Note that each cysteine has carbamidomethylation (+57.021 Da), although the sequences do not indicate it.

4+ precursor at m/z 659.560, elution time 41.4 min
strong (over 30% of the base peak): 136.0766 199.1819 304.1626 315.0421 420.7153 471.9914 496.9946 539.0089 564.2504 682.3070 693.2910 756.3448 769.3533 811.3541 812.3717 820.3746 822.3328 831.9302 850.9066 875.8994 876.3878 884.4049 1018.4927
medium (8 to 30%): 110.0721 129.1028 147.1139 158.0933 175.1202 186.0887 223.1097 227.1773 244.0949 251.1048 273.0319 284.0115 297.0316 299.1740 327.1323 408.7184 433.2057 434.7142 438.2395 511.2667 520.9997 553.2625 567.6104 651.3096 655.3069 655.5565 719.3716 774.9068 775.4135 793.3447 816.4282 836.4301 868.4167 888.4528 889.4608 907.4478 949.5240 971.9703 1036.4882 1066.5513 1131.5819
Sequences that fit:
- [-17.0265]-QKRDEEVQQYREQLEEMEER (confidence 0.99)
PTMs: cyclisation to pyroglutamate on the N-terminus; Formula: C108H171N33O42S; Calculated mass: 2634.1980 Da; Bonds covered: 12 of 19; Precursor neutral mass: 2634.211 Da; Residues the ladder does not order: Q1-D4, Y10-Q13
Fragment ions: [(175.1202, "y1"), (304.1626, "y2"), (433.2057, "y3"), (564.2504, "y4"), (693.2910, "y5"), (822.3328, "y6"), (756.3448, "y11^2"), (820.3746, "y12^2"), (884.4049, "y13^2"), (511.2667, "b4"), (769.3533, "b6"), (868.4167, "b7"), (434.7142, "b7^2"), (850.9066, "b13^2"), (567.6104, "b13^3"), (907.4478, "b14^2"), (971.9703, "b15^2"), (1036.4882, "b16^2"), (158.0933, "y1-NH3"), (875.8994, "y13-NH3^2"), (223.1097, "b2-NH3"), (655.3069, "precursor-NH3^4"), (136.0766, "immonium Y"), (655.5565, "precursor-NH3^4 13C")]

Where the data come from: Organism of origin: Homo sapiens. Protein digestion was performed with trypsin. Fragmentation was carried out by HCD.